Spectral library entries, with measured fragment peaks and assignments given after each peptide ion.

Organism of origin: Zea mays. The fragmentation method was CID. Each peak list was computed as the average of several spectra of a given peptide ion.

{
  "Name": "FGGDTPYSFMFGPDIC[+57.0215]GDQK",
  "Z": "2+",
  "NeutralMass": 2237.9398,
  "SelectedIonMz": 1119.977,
  "data": [[386.198, 26], [447.215, 22, "y4"], [460.174, 19, "b5-H2O"], [478.186, 49, "b5"], [607.241, 53, "y5"], [720.320, 31, "y6"], [738.300, 41, "b7"], [807.320, 17, "b8-H2O"], [825.336, 37, "b8"], [881.372, 50, "y15^2+"], [931.896, 31, "y16^2+"], [932.399, 55, "y8"], [954.391, 20, "b9-H2O"], [972.394, 45, "b9"], [989.422, 100, "y9"], [992.423, 17], [1104.436, 20], [1110.960, 27, "precursor-H2O^2+"], [1122.569, 47], [1136.488, 45, "y10"], [1250.503, 21, "b11"], [1267.529, 27, "y11"], [1308.524, 11]]
}
Probability correct: 99%

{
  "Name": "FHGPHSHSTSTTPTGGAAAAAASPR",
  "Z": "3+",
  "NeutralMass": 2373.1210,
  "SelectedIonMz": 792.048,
  "data": [[501.273, 26, "y5"], [549.279, 100, "y13^2+"], [572.309, 45, "y6"], [579.747, 35, "b11-H2O^2+"], [588.756, 23, "b11^2+"], [599.804, 21, "y14^2+"], [617.266, 31], [621.267, 41], [630.272, 79, "b12-H2O^2+"], [639.278, 59, "b12^2+"], [643.342, 48, "y7"], [666.294, 17], [714.380, 56, "y8"], [738.324, 29, "b14^2+"], [738.827, 32, "b14^2+ M+1"], [780.361, 27], [785.413, 26, "y9"], [786.034, 35, "precursor-H2O^3+"], [795.850, 20], [800.351, 15, "b7"], [830.869, 27, "b17^2+"], [842.436, 30, "y10"], [866.378, 26, "b18^2+"], [899.456, 63, "y11"], [901.904, 19, "b19^2+"], [1000.507, 27, "y12"], [1045.490, 28, "y23^2+"], [1097.553, 97, "y13"], [1259.536, 16, "b12-H2O"], [1277.548, 28, "b12"]]
}
Probability correct: 99%